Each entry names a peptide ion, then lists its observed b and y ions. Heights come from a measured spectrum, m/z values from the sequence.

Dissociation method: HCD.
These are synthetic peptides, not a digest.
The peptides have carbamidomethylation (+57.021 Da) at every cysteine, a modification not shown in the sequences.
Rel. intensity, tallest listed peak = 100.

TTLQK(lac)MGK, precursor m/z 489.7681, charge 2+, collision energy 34
776.43, 100 y6
535.29, 68 y4
663.35, 57 y5
203.10, 38 b2
335.17, 35 y3
204.13, 32 y2
877.48, 16 y7
147.11, 10 y1
388.72, 9 y6^2
444.25, 2 b4

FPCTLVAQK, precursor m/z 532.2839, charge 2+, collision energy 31
458.75, 100 y8^2
819.44, 35 y7
147.11, 29 y1
659.41, 22 y6
346.21, 21 y3
916.49, 12 y8
245.13, 10 b2
445.28, 10 y4
558.36, 9 y5
275.17, 7 y2
405.16, 6 b3
718.36, 5 b6
619.29, 4 b5
410.22, 4 y7^2
789.40, 3 b7
506.21, 2 b4

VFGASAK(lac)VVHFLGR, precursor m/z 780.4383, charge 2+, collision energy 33
1313.73, 100 y12
1185.67, 86 y10
728.42, 79 y6
629.35, 77 y5
827.49, 72 y7
1027.60, 65 y8
304.17, 59 b3
1098.64, 54 y9
492.29, 41 y4
657.37, 36 y12^2
730.90, 30 y13^2
247.14, 29 b2
175.12, 27 y1
593.34, 27 y10^2
232.14, 22 y2
345.22, 22 y3
733.39, 13 b7
1256.71, 13 y11
514.31, 12 y8^2
1460.80, 9 y13
628.86, 9 y11^2
549.82, 9 y9^2
1068.58, 9 b10
832.46, 6 b8
375.20, 6 b4
533.27, 5 b6
1215.65, 4 b11
462.23, 3 b5